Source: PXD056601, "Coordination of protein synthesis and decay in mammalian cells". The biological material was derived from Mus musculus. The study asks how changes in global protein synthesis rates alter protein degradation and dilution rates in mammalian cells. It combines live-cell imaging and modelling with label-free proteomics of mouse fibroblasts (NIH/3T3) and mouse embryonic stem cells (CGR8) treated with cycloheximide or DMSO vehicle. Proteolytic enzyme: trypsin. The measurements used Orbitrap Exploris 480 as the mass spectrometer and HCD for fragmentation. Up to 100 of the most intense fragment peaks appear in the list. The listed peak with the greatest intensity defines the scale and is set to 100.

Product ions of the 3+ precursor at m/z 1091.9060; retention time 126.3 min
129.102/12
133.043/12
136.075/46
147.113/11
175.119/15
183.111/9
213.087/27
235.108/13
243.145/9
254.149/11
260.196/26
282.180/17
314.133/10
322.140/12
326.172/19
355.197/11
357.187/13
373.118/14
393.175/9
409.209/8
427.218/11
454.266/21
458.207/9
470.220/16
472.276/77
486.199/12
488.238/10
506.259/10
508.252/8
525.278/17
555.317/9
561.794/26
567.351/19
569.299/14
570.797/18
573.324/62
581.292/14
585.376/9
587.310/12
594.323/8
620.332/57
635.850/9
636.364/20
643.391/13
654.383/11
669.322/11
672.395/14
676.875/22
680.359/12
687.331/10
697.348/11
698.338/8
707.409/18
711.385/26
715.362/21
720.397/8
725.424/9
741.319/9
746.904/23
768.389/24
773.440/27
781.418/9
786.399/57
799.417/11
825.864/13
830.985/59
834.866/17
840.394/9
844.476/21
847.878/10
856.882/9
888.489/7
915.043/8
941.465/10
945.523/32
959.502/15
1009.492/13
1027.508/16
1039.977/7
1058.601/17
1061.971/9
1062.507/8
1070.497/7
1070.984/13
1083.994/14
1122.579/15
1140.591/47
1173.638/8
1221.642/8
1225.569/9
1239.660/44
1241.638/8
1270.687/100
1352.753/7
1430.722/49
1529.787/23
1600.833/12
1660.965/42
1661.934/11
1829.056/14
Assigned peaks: 129.102 (a2); 133.043 (C(cam) immonium); 136.075 (Y immonium); 147.113 (y1); 213.087 (int(PD)); 235.108 (int(AY)); 260.196 (y2); 314.133 (int(TPD)); 322.140 (int(SAY)); 326.172 (int(PDI)); 355.197 (int(PGSL)); 373.118 (int(C(cam)PD)); 393.175 (int(SAYA)); 427.218 (int(PDIT)); 454.266 (y4-H2O); 470.220 (b5-H2O); 472.276 (y4); 486.199 (int(C(cam)PDI)); 488.238 (b5); 555.317 (y5-H2O); 567.351 (int(PGSLVI)); 569.299 (b6-H2O); 573.324 (y5); 587.310 (b6); 635.850 (y12^2); 654.383 (y6-H2O); 672.395 (y6); 697.348 (b7-H2O); 698.338 (b7-NH3); 715.362 (b7); 768.389 (b8-H2O); 773.440 (y7); 786.399 (b8); 844.476 (y8); 945.523 (y9); 1009.492 (b11-H2O); 1027.508 (b11); 1058.601 (y10); 1122.579 (b12-H2O); 1140.591 (b12); 1173.638 (y11); 1221.642 (b13-H2O); 1239.660 (b13); 1270.687 (y12); 1352.753 (b14); 1430.722 (y13); 1529.787 (y14); 1600.833 (y15)
Top hit: VGTETVQAPGSLVISAYAVC(cam)PDITATVTPDLK
Confidence: 99%
Modifications: carbamidomethylation on C20
Theoretical neutral mass: 3272.6850 Da
Error: +3.4 ppm
Matched intensity: 59%
Cleavages seen: 22 of 31
From protein: Phosphoribosylformylglycinamidine synthase (Pfas, Q5SUR0)
Taxon: Mus musculus
Observed mass: 3272.696 Da